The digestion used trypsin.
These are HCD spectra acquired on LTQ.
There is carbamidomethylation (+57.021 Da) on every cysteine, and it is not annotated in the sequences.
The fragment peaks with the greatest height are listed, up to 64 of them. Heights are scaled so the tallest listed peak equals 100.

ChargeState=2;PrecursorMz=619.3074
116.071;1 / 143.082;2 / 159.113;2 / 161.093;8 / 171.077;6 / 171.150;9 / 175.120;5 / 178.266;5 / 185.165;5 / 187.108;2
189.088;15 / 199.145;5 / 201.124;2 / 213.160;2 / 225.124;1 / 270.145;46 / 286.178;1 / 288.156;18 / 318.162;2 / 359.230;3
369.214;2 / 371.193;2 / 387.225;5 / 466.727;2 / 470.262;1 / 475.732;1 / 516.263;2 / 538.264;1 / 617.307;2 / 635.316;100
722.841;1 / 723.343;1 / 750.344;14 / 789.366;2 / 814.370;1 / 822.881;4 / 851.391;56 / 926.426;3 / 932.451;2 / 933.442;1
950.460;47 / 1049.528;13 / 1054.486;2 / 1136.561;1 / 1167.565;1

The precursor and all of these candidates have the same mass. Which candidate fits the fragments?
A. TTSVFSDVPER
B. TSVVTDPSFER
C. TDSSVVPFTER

Option B. How many b and y ions does each candidate match? 2 for A, 13 for B and 2 for C.

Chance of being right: 0.99
Matched peaks: {"159.113": "int. SV-CO", "161.093": "a2", "171.077": "b2-H2O", "171.150": "int. VV-CO", "175.120": "y1", "187.108": "int. SV", "189.088": "b2", "199.145": "int. VV", "201.124": "int. VT", "270.145": "b3-H2O", "286.178": "int. SVV", "288.156": "b3", "318.162": "y5²⁺", "359.230": "a4", "369.214": "b4-H2O", "387.225": "b4", "466.727": "y8-H2O²⁺", "470.262": "b5-H2O", "475.732": "y8²⁺", "516.263": "y9-H2O²⁺", "538.264": "y4", "617.307": "y5-H2O", "635.316": "y5", "750.344": "y6", "851.391": "y7", "932.451": "y8-H2O", "933.442": "y8-NH3", "950.460": "y8", "1049.528": "y9", "1136.561": "y10"}